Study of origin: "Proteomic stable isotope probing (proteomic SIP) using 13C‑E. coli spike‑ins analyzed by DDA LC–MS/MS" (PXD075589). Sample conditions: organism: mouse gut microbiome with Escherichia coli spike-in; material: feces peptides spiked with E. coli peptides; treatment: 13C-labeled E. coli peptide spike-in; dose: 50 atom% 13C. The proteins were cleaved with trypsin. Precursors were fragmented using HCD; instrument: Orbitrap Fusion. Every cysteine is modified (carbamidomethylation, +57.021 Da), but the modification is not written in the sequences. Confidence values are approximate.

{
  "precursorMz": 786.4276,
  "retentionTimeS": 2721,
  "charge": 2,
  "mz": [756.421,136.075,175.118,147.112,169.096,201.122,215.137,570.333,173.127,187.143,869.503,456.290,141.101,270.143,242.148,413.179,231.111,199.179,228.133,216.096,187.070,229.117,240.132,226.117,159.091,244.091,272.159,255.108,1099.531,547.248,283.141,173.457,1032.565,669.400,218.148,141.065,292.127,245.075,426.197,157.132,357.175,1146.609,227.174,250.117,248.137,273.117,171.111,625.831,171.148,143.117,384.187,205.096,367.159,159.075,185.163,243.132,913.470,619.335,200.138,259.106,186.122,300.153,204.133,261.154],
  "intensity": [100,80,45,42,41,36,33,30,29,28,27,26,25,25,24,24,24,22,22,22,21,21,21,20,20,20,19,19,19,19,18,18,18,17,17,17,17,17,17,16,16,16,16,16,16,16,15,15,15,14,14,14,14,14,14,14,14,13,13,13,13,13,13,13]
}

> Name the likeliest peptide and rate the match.
GVPATNYLPAEQLAK
Assignment confidence: near certain, 99%

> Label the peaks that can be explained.
136.075 [imm Y], 147.112 [y1], 200.138 [y2-18], 201.122 [y2-17], 218.148 [y2], 270.143 [int PAT], 384.187 [int PATN], 426.197 [int PAEQ], 547.248 [int PATNY], 756.421 [y7], 869.503 [y8], 913.470 [b9], 1032.565 [y9], 1146.609 [y10]

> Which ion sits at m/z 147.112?
The peak at m/z 147.112 is assigned to y1, which represents the last residue (K), charge 1+.